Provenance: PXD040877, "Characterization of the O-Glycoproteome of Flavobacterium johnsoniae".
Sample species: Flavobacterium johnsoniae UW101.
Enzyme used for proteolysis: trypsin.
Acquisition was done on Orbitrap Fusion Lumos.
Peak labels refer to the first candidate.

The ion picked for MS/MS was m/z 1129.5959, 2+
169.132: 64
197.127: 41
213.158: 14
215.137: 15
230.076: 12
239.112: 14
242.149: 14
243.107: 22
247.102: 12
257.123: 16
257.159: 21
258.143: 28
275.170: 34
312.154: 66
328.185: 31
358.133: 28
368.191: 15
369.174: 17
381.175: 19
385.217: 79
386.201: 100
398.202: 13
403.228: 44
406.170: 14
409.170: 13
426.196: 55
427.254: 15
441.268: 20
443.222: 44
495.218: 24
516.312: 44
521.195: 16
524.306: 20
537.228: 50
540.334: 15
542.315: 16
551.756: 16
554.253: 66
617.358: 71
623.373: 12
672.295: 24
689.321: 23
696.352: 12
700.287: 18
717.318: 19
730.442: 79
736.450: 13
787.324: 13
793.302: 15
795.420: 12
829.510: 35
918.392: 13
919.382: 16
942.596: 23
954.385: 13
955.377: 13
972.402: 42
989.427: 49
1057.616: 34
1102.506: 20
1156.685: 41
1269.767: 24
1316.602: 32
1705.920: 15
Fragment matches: 275.170 y2 +QK, 403.228 y3 +Q, 516.312 y4 +I, 617.358 y5 +T, 730.442 y6 +L, 829.510 y7 +V, 942.596 y8 +L, 1057.616 y9 +D, 1156.685 y10 +V, 1269.767 y11 +I, 197.127 b2 +PV, 312.154 b3 +D, 426.196 b4 +N, 554.253 b5 +Q, 717.318 b6 +Y, 918.392 b8 +SN, 989.427 b9 +A, 1102.506 b10 +I, 1316.602 b12 +VD, 257.159 y2-18, 258.143 y2-17, 385.217 y3-18, 386.201 y3-17, 409.170 b4-17, 537.228 b5-17, 700.287 b6-17, 787.324 b7-17, 972.402 b9-17, 169.132 a2, 398.202 a4, 689.321 a6, 213.158 int(IV), 215.137 int(LT), 230.076 int(DN), 242.149 int(IQ), 243.107 int(NQ), 257.123 int(QQ), 328.185 int(IVD), 358.133 int(DNQ), 406.170 int(NQY), 427.254 int(VDLV), 441.268 int(IVDL), 521.195 int(DNQY)
Rank 1: PVDNQYSNAIVDLVLTIQQK (near certain, 99%)
Modifications: none
Calculated mass: 2257.1954 Da
Matched intensity: 80%
Backbone bonds with an ion: 16 of 19
Protein: GCN5-related N-acetyltransferase (Fjoh_4033, A5FCN2)
Location: 7-26
Measured neutral mass: 2257.177 Da